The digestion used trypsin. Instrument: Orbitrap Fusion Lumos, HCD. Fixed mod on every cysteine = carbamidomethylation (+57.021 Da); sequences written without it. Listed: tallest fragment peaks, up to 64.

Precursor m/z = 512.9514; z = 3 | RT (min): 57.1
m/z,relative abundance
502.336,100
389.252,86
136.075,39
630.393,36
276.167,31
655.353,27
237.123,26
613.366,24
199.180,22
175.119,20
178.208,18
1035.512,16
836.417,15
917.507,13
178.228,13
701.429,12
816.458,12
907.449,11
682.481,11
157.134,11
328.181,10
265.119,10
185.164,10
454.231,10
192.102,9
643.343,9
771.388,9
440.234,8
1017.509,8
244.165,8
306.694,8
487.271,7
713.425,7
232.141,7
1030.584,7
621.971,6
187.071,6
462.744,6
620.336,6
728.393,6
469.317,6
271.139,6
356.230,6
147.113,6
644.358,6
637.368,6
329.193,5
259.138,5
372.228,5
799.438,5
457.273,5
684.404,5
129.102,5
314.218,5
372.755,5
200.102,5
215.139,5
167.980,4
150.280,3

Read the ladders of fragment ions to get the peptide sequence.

The precursor at m/z 512.9514, charge 3+, has a neutral mass of 1535.832 Da.

Reading the y ions from the C-terminus, with water plus a proton (19.018) as the start:
y1 175.119: +156.101 = R
y2 276.167: +101.048 = T
y3 389.252: +113.085 = L/I
y4 502.336: +113.084 = L/I
y5 630.393: +128.057 = Q
y6 701.429: +71.036 = A
y7 816.458: +115.029 = D
y8 917.507: +101.049 = T
y9 1030.584: +113.077 = L/I
The last y ion falls 506.26 short of MH+, which corresponds to a gap, left open

Reading from the N-terminal end, the b series starts at a proton (1.007):
b2 265.119: +264.112 = a gap, perhaps T + Y
b? 620.336: +355.217 = a gap, left open
b? 836.417: +216.081 = a gap, perhaps D + T, or E + S
b? 907.449: +71.032 = A
b? 1035.512: +128.063 = Q

Between the cleavages of b 265.119 and y 1030.584, by the precursor mass: 242.14 = a gap, perhaps E + L/I, or K + N

Together the steps give [gap 264.112][gap 242.14]LTDAQLLTR, with each open stretch written as its mass. Read L as L or I.

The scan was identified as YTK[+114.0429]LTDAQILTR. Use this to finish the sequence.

Gap 264.112 -> YT (264.111)
Gap 242.14 -> K[+114.0429] (242.138)
Peptide mass: 1535.831 Da (calculated).

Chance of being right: 99%
Labelled peaks:
502.336	y4
389.252	y3
136.075	imm(Y)
630.393	y5
276.167	y2
237.123	a2
613.366	y5-NH3
175.119	y1
1035.512	b8
836.417	b6
917.507	y8
701.429	y6
816.458	y7
907.449	b7
265.119	b2
454.231	b7 2+
1017.509	b8-H2O
306.694	y5-H2O 2+
1030.584	y9
187.071	internal-DA
620.336	b4
356.230	internal-K[+114.0429]L
259.138	y2-NH3
372.228	y3-NH3
799.438	y7-NH3
684.404	y6-NH3
200.102	internal-AQ
215.139	internal-LT